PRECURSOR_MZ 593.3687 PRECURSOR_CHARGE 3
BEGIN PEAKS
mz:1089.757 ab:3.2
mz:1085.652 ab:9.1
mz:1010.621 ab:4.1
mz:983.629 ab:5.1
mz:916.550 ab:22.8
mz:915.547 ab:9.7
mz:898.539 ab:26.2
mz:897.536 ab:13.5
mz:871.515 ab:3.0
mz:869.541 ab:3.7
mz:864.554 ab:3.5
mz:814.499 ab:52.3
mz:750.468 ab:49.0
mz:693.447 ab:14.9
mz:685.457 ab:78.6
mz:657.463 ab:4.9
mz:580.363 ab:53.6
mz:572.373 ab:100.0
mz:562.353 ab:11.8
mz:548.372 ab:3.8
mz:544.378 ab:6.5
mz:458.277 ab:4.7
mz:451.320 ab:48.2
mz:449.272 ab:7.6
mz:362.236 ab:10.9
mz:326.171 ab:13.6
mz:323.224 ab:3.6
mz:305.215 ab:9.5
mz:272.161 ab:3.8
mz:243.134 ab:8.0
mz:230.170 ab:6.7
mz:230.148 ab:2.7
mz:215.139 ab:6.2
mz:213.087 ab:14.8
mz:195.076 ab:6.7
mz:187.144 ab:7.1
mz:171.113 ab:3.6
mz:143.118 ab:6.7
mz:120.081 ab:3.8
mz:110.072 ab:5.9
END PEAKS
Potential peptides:
1. (tmtpro)-GPLLETLGLEK(tmtpro), very strong, 99%
Monoisotopic mass: 1777.0846 Da; Precursor mass error: -0.2 ppm; Bond coverage: 9 of 10; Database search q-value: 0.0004; Protein: non-specific serine/threonine protein kinase (SPEG, A0A9F5IYB1); Location: 2193-2203; Organism: Python bivittatus; Residues whose order the peaks leave open: P2-L3
Labelled peaks: 143.12 (internal-LG-CO), 171.11 (internal-LG), 187.14 (internal-TL-CO), 215.14 (internal-TL), 243.13 (internal-LE), 272.16 (internal-TLG), 305.22 (whole tag), 362.24 (b1), 451.32 (y1), 544.38 (a3), 562.35 (y2-H2O), 572.37 (b3), 580.36 (y2), 657.46 (a4), 685.46 (b4), 693.45 (y3), 750.47 (y4), 814.50 (b5), 897.54 (b6-H2O), 915.55 (b6), 1010.62 (b7-H2O), 1085.65 (b8)

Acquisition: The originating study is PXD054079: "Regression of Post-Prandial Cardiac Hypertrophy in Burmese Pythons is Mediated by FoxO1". Organism of origin: Python bivittatus. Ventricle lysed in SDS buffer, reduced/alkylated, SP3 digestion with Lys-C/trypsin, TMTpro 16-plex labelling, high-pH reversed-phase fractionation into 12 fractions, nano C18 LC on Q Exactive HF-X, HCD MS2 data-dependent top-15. The sample: material: heart ventricle tissue; mixed: pooled feeding timepoints (TMT multiplex). The digesting enzyme was trypsin. What were the spectra measured on? Q Exactive HF-X. Fragments with a clear isotope pattern were recalculated as singly charged ions.